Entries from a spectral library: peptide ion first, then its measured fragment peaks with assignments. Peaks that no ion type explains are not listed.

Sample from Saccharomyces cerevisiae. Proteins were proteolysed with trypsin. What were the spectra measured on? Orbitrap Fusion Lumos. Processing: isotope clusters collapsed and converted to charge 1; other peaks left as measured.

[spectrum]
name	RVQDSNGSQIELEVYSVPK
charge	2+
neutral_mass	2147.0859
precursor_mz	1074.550
peak_mz  RelativeIntensity  label
226.1550  17  y2-18
243.1337  13  int. IE
244.1657  90  y2
251.1023  4  int. YS
342.2024  4  int. LEV
372.1776  3  int. ELE
477.7239  6  b9-18^2
486.7291  7  b9^2
499.2632  25  b4
534.7608  3  b10-17^2
593.3311  8  y5
598.7878  6  b11-18^2
599.2816  9  b11-17^2
700.3360  5  b6
719.8558  6  b13-18^2
720.3472  7  b13-17^2
757.3632  6  b7
972.4526  31  b9
1057.5435  5  a10
1085.5361  47  b10
1197.5538  4  b11-17
1214.5789  100  b11
1327.6653  39  b12
1428.7205  5  a13
1456.7084  73  b13
1555.7799  22  b14
1787.8590  15  b16-18
1805.8705  19  b16
1876.9503  69  a17
1904.9452  54  b17
2148.0984  83  precursor
Match probability: 0.99